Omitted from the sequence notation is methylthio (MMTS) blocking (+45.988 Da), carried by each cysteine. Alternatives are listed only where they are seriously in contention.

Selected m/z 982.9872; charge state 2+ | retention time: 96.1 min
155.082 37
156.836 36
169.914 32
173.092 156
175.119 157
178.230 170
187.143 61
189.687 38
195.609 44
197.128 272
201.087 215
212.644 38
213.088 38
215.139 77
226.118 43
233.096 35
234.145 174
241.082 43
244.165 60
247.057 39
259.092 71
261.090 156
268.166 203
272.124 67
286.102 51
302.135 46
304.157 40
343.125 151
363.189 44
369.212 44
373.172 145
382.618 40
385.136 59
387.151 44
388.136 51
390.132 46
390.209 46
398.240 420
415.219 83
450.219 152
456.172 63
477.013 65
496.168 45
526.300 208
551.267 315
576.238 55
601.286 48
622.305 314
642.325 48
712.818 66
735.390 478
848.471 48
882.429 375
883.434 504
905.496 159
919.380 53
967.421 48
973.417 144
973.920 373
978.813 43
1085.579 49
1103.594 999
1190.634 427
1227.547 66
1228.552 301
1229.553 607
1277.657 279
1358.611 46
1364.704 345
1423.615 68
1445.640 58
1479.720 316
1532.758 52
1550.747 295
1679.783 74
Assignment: LTAEADSSSPTGILATSESK - 99%
Modifications: none
Theoretical neutral mass: 1963.9586 Da
Stretches of unproven order: L1-T2, P10-T11, S19-K20
What each peak is: y11 at 1103.594, y7 at 735.390, y12 at 1190.634, y14 at 1364.704, y15 at 1479.720, y5 at 551.267, y6 at 622.305, y16 at 1550.747, y13 at 1277.657, b2-H2O at 197.128, int AE at 201.087, b3-H2O at 268.166, y2 at 234.145, y9 at 905.496, int TA at 173.092, y4 at 450.219, int TAEA at 373.172, b4 at 415.219, b2 at 215.139, y17 at 1679.783, int AEA at 272.124, a2 at 187.143, y16-H2O at 1532.758, y11-H2O at 1085.579, y8 at 848.471, b6 at 601.286, int TAE at 302.135, y3 at 363.189, int PTGI at 369.212, int AEAD at 387.151, int TA-H2O at 155.082

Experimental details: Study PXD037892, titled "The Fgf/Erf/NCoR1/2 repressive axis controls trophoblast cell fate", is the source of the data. The sample was sourced from Mus musculus. Experimental condition: strain: TSGFP trophoblast stem cell line; material: trophoblast stem cells; genotype: Tbl1x-3xFlag overexpression; treatment: PD0325901; dose: 3 µM; extract: anti-FLAG co-immunoprecipitation of nuclear extract, on-bead digest; method: Orbitrap Fusion Lumos. Digestion: trypsin. Tandem mass spectra were obtained by HCD.